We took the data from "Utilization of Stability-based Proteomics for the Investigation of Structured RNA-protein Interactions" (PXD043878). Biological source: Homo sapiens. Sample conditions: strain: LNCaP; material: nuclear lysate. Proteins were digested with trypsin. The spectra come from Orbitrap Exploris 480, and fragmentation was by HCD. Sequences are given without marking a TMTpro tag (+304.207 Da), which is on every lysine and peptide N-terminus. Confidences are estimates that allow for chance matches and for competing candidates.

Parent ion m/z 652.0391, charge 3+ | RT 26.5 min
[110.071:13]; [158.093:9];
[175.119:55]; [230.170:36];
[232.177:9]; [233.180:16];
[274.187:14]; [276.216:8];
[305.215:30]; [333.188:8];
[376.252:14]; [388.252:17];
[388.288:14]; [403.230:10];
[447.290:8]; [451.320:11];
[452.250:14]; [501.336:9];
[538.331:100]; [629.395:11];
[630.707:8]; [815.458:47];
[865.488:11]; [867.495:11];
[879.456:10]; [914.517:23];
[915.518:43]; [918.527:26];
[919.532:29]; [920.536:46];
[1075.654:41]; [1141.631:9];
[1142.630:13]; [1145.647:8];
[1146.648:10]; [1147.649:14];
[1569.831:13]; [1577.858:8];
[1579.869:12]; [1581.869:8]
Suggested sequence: M(+15.99)LQADPNKVSAR
Confidence in the match: 90%
Could also be: none close
Modified residues: oxidation on M1
Molecular formula: C71[13C]14H146N20[15N]4O25S
Calculated mass: 1953.0963 Da
Precursor mass error: -0.4 ppm
Matched intensity: 43%
Bond coverage: 4 of 11
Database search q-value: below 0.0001
Measured neutral mass: 1953.095 Da
Ion assignments: [(158.093, "y1-17"), (175.119, "y1"), (305.215, "whole tag"), (333.188, "y3"), (452.250, "b1"), (501.336, "b2-64"), (538.331, "y7^2"), (629.395, "b3-64"), (630.707, "prec-64^3"), (815.458, "b5-64"), (879.456, "b5"), (1075.654, "y7")]